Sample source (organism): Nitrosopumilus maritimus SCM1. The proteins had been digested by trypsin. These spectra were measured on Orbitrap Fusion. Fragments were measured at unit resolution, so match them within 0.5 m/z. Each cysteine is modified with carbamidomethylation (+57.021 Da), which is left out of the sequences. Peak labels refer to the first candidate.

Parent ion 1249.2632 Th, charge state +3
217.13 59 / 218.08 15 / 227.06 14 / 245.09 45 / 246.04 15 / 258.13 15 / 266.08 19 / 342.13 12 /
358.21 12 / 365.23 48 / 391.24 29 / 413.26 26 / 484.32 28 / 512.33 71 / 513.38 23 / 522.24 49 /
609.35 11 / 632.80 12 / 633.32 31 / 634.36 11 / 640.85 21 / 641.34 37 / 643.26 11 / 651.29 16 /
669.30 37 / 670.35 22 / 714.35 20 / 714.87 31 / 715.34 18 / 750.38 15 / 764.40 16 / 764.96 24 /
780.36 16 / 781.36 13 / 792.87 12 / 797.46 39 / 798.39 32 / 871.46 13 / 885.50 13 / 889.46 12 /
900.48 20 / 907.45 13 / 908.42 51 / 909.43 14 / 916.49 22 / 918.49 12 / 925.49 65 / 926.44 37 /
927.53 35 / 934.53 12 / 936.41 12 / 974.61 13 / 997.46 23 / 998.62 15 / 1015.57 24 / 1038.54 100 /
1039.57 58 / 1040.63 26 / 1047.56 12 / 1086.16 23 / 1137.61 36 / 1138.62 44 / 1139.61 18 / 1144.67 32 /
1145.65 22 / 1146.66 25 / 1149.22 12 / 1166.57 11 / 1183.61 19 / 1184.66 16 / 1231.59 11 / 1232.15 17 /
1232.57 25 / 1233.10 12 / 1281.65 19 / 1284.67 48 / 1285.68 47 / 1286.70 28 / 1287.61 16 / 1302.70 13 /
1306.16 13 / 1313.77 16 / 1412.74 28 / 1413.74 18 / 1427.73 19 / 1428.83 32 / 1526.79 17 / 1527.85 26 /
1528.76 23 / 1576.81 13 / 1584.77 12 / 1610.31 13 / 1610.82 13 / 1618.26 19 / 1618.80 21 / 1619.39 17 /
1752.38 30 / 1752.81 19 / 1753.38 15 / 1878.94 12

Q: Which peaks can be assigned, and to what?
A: 217.13 = a2 | 245.09 = b2 | 342.13 = b3 | 391.24 = y3 | 413.26 = b4 | 484.32 = a5 | 512.33 = b5 | 513.38 = b5 13C | 522.24 = y4 | 609.35 = b6 | 651.29 = y5-H2O | 669.30 = y5 | 714.35 = b14^2 | 780.36 = y6-NH3 | 797.46 = y6 | 907.45 = y7-H2O | 908.42 = y7-NH3 | 909.43 = y7-NH3 13C | 925.49 = y7 | 926.44 = y7 13C | 1038.54 = y8 | 1039.57 = y8 13C | 1086.16 = b23^2 | 1137.61 = y9 | 1144.67 = b11 | 1145.65 = b11 13C | 1231.59 = b25^2 | 1284.67 = y10 | 1285.68 = y10 13C | 1412.74 = y11 | 1413.74 = y11 13C | 1427.73 = b14 | 1526.79 = b15

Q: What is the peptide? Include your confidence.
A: FPPAVPIHNGNPADVGGGATADDYQFVIQQFMDEK (prob. 99%)

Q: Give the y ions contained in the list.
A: y3, y4, y5, y6, y7, y8, y9, y10 and y11.

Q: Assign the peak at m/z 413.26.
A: Ion: b4. m/z: 413.26. Corresponds to the first 4 residues (FPPA), charge 1+.

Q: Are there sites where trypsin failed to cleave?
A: No.